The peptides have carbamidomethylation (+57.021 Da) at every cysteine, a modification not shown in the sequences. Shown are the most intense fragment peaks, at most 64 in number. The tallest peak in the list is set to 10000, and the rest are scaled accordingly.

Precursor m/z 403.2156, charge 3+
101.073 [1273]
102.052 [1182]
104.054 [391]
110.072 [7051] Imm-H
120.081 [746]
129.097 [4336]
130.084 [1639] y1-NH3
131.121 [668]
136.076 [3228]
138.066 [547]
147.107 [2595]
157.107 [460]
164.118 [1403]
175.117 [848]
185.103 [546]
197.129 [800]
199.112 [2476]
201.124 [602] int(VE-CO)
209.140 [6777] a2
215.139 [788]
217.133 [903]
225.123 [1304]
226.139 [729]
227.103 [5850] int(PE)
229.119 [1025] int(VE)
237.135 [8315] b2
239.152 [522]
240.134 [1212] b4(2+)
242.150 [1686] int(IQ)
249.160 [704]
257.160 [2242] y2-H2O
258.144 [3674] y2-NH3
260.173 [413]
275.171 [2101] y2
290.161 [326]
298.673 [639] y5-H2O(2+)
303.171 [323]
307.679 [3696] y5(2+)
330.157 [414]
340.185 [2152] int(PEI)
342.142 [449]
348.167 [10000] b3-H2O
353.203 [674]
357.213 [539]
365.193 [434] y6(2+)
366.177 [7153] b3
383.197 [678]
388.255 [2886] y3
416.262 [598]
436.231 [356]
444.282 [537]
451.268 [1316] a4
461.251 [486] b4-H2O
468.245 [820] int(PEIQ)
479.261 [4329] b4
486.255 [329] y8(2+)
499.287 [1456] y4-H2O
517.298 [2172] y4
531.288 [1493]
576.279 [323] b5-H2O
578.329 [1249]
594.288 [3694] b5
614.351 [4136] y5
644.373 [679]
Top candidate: HVEIDPEIQK
Confidence in the match: 99%
Modifications: none
Explained intensity: 71%
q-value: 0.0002
Protein: Keratin, type II cytoskeletal 4 (KRT4, P19013)
Organism: Homo sapiens
Measured neutral mass: 1206.625 Da
Specificity: one end was not made by the enzyme

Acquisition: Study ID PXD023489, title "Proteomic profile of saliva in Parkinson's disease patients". The sample comes from Homo sapiens. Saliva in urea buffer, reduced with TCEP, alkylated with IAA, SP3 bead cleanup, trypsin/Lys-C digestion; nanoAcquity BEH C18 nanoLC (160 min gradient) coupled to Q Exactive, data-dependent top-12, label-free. The protein sample was treated with trypsin for digestion. What were the spectra measured on? Q Exactive.